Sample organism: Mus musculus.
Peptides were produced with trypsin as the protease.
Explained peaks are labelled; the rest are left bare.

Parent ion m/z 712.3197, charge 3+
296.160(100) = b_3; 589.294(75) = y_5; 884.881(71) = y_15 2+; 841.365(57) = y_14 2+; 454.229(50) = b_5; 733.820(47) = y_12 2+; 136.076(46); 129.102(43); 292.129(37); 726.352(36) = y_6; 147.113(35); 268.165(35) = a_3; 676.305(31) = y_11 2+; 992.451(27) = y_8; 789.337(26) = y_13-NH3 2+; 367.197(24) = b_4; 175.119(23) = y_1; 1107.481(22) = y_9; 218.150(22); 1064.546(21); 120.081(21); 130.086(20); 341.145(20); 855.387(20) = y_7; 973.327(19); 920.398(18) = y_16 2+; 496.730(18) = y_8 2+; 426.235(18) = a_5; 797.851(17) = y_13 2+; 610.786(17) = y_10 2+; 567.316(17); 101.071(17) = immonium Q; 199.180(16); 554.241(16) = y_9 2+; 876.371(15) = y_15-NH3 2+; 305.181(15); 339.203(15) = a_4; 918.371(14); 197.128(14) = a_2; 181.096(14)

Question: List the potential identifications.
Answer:
- [-17.0265]-QLAASSQDMIDHEHPESTR	confident

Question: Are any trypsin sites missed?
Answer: Zero missed sites.

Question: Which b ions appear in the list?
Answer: b3, b4 and b5.

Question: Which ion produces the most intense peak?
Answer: The signal at m/z 296.160 corresponds to b_3, namely the first 3 residues (QLA), charge 1+.

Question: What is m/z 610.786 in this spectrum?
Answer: Assignment for m/z 610.786: y_10 2+, i.e. the last 10 residues (IDHEHPESTR), charge 2+.